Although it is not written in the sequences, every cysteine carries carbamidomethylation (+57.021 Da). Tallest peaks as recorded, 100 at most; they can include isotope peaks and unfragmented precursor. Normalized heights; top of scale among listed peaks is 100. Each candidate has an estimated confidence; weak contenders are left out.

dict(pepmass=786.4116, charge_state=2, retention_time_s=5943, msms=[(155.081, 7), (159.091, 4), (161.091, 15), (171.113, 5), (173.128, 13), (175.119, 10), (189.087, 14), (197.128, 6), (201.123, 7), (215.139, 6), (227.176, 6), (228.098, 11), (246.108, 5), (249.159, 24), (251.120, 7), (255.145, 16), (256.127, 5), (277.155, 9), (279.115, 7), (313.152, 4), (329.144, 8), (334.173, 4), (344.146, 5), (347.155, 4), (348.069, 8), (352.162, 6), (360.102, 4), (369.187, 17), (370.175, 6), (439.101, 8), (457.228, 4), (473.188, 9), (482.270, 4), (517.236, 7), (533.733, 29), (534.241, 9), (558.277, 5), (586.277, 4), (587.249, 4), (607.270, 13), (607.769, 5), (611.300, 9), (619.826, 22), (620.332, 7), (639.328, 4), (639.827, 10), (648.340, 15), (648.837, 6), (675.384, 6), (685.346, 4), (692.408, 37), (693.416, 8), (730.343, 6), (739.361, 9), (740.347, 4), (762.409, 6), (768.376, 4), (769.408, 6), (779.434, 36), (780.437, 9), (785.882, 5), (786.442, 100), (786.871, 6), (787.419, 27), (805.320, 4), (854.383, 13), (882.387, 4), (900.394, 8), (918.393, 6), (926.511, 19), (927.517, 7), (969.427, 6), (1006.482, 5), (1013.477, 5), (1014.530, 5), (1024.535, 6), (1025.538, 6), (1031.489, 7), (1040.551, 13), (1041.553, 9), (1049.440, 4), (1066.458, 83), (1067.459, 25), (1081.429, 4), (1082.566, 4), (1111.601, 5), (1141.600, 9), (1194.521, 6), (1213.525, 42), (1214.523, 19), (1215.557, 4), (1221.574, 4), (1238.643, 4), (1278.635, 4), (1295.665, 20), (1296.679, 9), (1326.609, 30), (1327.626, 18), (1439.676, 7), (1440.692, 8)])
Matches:
1. LYGPTNFSPIINHV: firm
Monoisotopic mass: 1570.8144 Da
Cleavages seen: 10 of 13
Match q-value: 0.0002
Order taken from the database: L1-Y2, P9-I10, H13-V14
Fragment ions:
- y2, 255.145
- y3, 369.187
- y4, 482.270
- y6, 692.408
- y7, 779.434
- y8, 926.511
- y9, 1040.551
- y10, 1141.600
- y11, 1238.643
- y11 2+, 619.826
- y12, 1295.665
- y12 2+, 648.340
- b2, 277.155
- b3, 334.173
- y3-NH3, 352.162
- y6-NH3, 675.384
- y7-NH3, 762.409
- y12-NH3, 1278.635
- y12-H2O 2+, 639.328
- y12-NH3 2+, 639.827
- a2, 249.159
- int GPT, 256.127
- int PTN, 313.152
- y11 2+ 13C, 620.332
- y12 2+ 13C, 648.837
- y6 13C, 693.416
- y7 13C, 780.437
- y8 13C, 927.517
- y9 13C, 1041.553
- y12 13C, 1296.679

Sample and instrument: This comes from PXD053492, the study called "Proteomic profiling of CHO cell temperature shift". The sample is from Cricetulus griseus. Experimental condition: strain: CHO-K1 (monoclonal antibody producing); material: cells; medium: SFM-II; treatment: temperature shift to 31 °C. For digestion, trypsin was used. Mass spectrometer Orbitrap Eclipse, fragmentation HCD.